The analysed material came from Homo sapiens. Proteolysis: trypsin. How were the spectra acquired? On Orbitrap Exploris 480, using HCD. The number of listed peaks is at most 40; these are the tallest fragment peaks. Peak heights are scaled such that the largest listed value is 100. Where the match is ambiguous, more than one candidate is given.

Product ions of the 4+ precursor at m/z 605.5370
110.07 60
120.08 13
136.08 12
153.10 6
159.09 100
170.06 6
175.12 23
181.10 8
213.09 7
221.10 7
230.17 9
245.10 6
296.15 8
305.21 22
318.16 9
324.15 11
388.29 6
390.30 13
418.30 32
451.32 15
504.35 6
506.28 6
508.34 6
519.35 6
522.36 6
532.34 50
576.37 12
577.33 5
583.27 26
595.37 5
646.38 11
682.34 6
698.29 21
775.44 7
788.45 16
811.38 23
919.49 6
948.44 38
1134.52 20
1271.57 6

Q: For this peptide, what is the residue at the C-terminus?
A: Arginine, R.

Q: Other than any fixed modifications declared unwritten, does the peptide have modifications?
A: Yes. Modification list: a TMTpro tag on the N-terminus and oxidation on M7.

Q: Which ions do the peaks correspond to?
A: 175.12 is y1 +R; 583.27 is y4 +MYN; 698.29 is y5 +D; 811.38 is y6 +L; 948.44 is y7 +H; 1134.52 is y8 +W; 1271.57 is y9 +H; 418.30 is b1 +[TMTpro]-L; 532.34 is b2 +N; 775.44 is b4 +WG; 390.30 is a1; 504.35 is a2; 245.10 is internal PM[Oxidation]; 296.15 is internal HW-CO; 324.15 is internal HW; 110.07 is imm H; 136.08 is imm Y; 159.09 is imm W; 305.21 is tag ion

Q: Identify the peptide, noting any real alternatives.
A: [TMTpro]-LNWGEPM[Oxidation]HWHLDMYNR
Confidence: 99%
Not ruled out: none in contention

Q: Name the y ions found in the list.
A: y1, y4, y5, y6, y7, y8 and y9.

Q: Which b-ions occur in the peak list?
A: b1, b2 and b4.

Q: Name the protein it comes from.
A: NADH dehydrogenase [ubiquinone] 1 beta subcomplex subunit 8, mitochondrial (NDUFB8, O95169), residues 99 to 114.